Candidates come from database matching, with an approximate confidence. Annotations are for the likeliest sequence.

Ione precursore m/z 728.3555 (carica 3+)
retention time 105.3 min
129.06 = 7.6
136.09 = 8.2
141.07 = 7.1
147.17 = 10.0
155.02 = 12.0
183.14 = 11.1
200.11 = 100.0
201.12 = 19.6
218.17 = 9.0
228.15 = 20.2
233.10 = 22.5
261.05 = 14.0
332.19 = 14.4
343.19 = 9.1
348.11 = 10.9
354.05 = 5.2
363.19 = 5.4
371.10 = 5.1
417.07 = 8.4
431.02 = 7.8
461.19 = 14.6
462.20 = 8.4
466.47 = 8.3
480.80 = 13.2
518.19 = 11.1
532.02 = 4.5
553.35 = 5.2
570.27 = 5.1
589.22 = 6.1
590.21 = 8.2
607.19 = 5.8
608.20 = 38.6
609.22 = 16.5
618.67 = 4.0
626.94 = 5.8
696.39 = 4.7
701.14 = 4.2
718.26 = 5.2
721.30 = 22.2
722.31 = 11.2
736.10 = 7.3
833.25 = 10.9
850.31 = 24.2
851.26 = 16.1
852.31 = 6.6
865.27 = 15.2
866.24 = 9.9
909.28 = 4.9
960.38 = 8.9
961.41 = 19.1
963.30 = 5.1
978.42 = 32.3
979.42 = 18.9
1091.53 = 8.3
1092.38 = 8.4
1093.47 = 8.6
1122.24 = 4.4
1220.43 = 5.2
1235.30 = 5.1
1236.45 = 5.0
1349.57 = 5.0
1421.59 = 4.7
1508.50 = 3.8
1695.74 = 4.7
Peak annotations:
147.17	y1
218.17	y2
332.19	y3
461.19	y4
608.20	y5
721.30	y6
850.31	y7
978.42	y8
1091.53	y9
1220.43	y10
1349.57	y11
1695.74	y15
228.15	b2
963.30	b9
1092.38	b10
129.06	y1-H2O
590.21	y5-H2O
833.25	y7-NH3
960.38	y8-H2O
961.41	y8-NH3
200.11	a2 or y2-H2O
136.09	Y immonium
609.22	y5+i
722.31	y6+i
851.26	y7+i
979.42	y8+i
ID: NIPYSTSAEELQEIFENAK (prob. 99%)
Molecular formula: C96H147N23O35; Error: +0.8 ppm; Share of listed intensity explained: 59%; Bonds covered: 13 of 18; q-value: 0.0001

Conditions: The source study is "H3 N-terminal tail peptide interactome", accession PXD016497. This one is from Xenopus laevis. Recorded for this sample: material: egg extract; extract: biotinylated H3.3 N-terminal tail peptide pull-down, streptavidin beads. Proteolysis was carried out with trypsin. Peptides were fragmented with HCD and the spectra were recorded on Orbitrap Fusion. The fragment scans are low resolution (about ±0.5 m/z).